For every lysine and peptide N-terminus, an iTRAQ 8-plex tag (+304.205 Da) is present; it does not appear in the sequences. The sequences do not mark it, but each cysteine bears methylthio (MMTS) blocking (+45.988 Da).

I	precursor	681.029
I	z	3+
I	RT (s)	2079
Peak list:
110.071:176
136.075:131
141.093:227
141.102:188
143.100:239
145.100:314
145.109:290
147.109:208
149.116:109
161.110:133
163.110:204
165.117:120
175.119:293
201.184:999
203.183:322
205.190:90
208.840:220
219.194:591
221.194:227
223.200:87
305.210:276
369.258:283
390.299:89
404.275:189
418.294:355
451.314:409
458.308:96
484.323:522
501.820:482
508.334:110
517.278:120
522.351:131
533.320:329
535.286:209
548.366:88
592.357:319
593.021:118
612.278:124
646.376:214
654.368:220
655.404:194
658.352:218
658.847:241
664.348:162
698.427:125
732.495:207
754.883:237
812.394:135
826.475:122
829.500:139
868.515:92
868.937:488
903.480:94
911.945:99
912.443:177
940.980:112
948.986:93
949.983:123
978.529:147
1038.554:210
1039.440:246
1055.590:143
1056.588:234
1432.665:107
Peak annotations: whole tag at 305.21 | a1 at 390.30 | b1 at 418.29 | y1 at 451.31 | y6++ at 501.82 | y2 at 522.35 | b2 at 533.32 | y4 at 732.50 | y10++ at 754.88 | y11++ at 812.39 | b6 at 1039.44
Leading candidate: LDCNQDNRPLAK (99%)
Calculated mass: 2040.0706 Da | Matched intensity: 21% | Measured neutral mass: 2040.065 Da | Residues the ladder does not order: C3-D6, N7-R8, P9-L10

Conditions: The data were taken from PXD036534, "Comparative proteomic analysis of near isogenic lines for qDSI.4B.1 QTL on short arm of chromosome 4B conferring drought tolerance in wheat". In terms of species, the sample is from Triticum aestivum. Conditions of this sample: strain: near-isogenic line pair qDSI.4B.1-8; material: flag leaf; time: 7 days after anthesis; fraction: 8. Digestion: trypsin. Acquisition instrument: Q Exactive HF.